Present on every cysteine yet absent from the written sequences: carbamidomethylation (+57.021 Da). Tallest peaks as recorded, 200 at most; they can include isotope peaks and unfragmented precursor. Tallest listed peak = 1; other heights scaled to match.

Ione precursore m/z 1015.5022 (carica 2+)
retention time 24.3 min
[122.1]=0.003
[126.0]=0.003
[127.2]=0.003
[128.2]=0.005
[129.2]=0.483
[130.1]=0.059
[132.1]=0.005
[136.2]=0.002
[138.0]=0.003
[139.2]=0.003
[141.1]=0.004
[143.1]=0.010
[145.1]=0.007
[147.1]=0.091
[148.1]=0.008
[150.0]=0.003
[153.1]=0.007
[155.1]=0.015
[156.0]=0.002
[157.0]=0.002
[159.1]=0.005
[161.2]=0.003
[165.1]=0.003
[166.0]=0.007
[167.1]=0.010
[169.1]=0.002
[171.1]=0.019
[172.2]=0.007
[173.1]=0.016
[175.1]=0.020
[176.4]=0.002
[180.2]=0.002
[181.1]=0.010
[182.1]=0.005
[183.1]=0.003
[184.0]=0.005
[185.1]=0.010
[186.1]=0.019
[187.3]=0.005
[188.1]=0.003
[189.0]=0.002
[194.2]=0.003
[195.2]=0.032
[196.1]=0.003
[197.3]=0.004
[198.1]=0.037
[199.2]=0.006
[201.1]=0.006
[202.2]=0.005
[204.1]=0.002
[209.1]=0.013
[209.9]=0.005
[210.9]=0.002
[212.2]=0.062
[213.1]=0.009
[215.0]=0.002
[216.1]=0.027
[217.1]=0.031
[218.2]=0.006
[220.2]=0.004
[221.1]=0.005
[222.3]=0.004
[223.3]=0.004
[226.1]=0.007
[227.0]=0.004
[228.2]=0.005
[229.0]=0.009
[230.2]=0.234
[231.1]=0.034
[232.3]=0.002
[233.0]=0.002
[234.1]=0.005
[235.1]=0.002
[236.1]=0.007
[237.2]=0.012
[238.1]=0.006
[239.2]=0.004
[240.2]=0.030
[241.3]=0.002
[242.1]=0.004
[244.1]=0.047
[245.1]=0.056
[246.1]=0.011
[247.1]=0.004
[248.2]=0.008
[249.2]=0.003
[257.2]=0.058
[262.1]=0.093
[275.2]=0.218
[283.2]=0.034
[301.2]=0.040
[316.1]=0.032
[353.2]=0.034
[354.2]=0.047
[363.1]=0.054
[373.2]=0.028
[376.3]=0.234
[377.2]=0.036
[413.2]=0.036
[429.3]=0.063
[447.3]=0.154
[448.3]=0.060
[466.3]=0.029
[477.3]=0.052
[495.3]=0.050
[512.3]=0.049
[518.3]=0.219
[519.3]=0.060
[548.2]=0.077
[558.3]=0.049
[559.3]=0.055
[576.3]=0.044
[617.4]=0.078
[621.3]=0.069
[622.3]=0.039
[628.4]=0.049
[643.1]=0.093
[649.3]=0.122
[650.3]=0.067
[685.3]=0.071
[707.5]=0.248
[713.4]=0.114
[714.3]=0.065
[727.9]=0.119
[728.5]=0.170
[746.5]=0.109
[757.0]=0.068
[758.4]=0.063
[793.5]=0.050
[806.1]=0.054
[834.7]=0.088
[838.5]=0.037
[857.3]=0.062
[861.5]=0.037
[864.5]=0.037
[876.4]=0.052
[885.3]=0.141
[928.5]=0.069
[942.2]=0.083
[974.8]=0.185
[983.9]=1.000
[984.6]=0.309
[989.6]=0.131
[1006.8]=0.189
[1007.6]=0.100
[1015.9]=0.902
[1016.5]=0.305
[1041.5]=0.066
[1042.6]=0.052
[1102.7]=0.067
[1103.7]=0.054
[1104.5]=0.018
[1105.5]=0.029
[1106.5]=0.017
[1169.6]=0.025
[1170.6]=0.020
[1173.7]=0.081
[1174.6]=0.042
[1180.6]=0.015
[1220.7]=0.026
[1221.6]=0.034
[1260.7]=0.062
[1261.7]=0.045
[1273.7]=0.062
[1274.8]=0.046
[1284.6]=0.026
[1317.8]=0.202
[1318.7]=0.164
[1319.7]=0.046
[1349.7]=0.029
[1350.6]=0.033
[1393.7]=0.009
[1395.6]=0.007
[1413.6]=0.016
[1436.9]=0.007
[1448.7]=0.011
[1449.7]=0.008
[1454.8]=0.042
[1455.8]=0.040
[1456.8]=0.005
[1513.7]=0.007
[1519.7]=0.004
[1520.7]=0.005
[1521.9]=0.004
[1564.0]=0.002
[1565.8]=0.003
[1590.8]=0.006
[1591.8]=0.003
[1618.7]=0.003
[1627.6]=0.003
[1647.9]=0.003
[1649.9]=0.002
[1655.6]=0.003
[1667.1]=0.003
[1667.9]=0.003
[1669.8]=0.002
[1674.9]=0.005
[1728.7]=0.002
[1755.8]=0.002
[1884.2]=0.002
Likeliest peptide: M[Oxidation]NTGGVHGSALGADEVAATKK 99%
Precursor error: -0.0 ppm; Explained intensity: 50%; Bond coverage: 19 of 20; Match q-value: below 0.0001; Source protein: Transketolase (tkt, A0QWY0); Residues: 277-297; Stretches of unproven order: G12-A13
Ions assigned:
* 147.1 = y1
* 275.2 = y2
* 376.3 = y3
* 447.3 = y4
* 518.3 = y5
* 617.4 = y6
* 746.5 = y7
* 861.5 = y8
* 989.6 = y10
* 495.3 = y10^2
* 1102.7 = y11
* 1173.7 = y12
* 1260.7 = y13
* 1317.8 = y14
* 1454.8 = y15
* 727.9 = y15^2
* 806.1 = y17^2
* 834.7 = y18^2
* 885.3 = y19^2
* 942.2 = y20^2
* 262.1 = b2
* 363.1 = b3
* 477.3 = b5
* 576.3 = b6
* 713.4 = b7
* 857.3 = b9
* 928.5 = b10
* 1041.5 = b11
* 1169.6 = b13
* 1284.6 = b14
* 643.1 = b14^2
* 707.5 = b15^2
* 129.2 = y1-18
* 257.2 = y2-18
* 429.3 = y4-18
* 728.5 = y7-18
* 244.1 = b2-18
* 245.1 = b2-17
* 558.3 = b6-18
* 559.3 = b6-17
* 548.2 = a6
* 685.3 = a7
* 1006.8 = precursor-18^2
* 377.2 = y3 13C
* 448.3 = y4 13C
* 519.3 = y5 13C
* 714.3 = b7 13C
* 1042.6 = b11 13C
* 1103.7 = y11 13C
* 1170.6 = b13 13C
* 1174.6 = y12 13C
* 1261.7 = y13 13C
* 1318.7 = y14 13C
* 1455.8 = y15 13C

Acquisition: organism=Mycolicibacterium smegmatis. Sample conditions: material: whole cells; medium: Middlebrook 7H9; time: mid-exponential phase (OD600 0.8); genotype: nagA deletion mutant. Proteolysis: trypsin. Instrument used: Orbitrap Fusion. Fragment m/z values are accurate only to about 0.5.